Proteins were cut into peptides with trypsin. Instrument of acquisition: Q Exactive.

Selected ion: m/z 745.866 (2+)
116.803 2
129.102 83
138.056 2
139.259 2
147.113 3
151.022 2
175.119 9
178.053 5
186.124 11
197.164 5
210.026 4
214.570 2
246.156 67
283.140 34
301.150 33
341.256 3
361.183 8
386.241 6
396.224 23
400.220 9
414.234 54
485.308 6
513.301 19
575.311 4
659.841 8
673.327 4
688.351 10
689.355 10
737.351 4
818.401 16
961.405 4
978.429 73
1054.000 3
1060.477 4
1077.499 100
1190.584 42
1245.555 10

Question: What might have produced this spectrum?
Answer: DGKIVC[+57.0215]ENTLDAR
Probability correct: 99%

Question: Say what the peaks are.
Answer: 175.119 is y1 | 246.156 is y2 | 361.183 is y3 | 575.311 is y5 | 689.355 is y6 | 818.401 is y7 | 978.429 is y8 | 1077.499 is y9 | 1190.584 is y10 | 659.841 is y11++ | 688.351 is y12++ | 301.150 is b3 | 414.234 is b4 | 513.301 is b5 | 673.327 is b6 | 961.405 is y8-NH3 | 1060.477 is y9-NH3 | 283.140 is b3-H2O | 396.224 is b4-H2O | 386.241 is a4 | 485.308 is a5 | 737.351 is parent-NH3++ | 186.124 is internal GK | 341.256 is internal KIV

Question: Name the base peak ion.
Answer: m/z 1077.499 represents y9, namely the last 9 residues (VCENTLDAR), charge 1+.

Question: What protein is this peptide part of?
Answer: V-type proton ATPase subunit E1 (VHA-E1, Q39258), residues 196 to 208; it is shared, with other genes numbering 8.

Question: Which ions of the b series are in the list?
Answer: b3, b4, b5 and b6.

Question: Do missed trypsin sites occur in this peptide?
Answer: 1, located after K3.